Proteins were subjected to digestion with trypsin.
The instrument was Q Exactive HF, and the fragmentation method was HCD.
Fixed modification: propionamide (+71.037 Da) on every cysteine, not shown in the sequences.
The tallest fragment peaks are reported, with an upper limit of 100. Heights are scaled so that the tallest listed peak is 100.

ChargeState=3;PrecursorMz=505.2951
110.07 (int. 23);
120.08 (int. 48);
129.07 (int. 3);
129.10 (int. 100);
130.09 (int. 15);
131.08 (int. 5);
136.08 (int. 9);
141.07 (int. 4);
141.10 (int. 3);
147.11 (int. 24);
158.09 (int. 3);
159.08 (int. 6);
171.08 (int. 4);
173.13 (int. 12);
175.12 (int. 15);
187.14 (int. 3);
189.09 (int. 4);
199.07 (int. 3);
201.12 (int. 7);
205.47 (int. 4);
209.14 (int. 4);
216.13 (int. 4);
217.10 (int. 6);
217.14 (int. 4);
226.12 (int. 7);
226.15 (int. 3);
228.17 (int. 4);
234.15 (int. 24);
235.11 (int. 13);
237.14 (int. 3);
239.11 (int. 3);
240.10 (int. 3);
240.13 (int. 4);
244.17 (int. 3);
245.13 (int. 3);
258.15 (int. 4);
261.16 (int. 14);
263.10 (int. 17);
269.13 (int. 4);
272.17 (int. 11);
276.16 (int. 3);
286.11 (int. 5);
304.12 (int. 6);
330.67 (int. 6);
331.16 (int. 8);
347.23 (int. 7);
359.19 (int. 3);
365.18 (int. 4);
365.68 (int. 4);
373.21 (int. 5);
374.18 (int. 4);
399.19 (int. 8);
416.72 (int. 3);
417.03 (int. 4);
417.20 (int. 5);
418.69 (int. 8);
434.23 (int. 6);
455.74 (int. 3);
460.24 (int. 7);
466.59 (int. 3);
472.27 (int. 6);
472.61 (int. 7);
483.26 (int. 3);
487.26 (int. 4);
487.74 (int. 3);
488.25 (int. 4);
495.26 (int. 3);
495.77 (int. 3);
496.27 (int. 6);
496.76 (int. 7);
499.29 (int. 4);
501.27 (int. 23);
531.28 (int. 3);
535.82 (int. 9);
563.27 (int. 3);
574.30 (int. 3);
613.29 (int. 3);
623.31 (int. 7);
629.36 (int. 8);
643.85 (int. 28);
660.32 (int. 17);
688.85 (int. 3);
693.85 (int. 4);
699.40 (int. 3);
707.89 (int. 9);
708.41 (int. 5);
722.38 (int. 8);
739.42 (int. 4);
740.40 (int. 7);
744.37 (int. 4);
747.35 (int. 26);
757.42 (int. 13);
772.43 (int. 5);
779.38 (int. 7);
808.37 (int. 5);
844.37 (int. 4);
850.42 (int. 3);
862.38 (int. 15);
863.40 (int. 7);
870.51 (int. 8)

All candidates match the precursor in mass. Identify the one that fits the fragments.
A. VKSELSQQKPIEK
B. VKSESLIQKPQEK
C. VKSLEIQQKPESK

B, sequence VKSESLIQKPQEK. b and y ions matched in the spectrum: 8 for A, 11 for B and 6 for C.

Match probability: 0.99
Fragment ions: 129.10 (y1-H2O), 130.09 (y1-NH3), 147.11 (y1), 228.17 (b2), 258.15 (y2-H2O), 276.16 (y2), 286.11 (internal SES-H2O), 304.12 (internal SES), 472.27 (y12^3), 472.61 (y12^3 M+1), 483.26 (y4-H2O), 499.29 (p-H2O^3), 501.27 (y4), 531.28 (b5), 535.82 (y9^2), 629.36 (y5), 643.85 (y11^2), 707.89 (y12^2), 739.42 (y6-H2O), 740.40 (y6-NH3), 757.42 (y6), 870.51 (y7)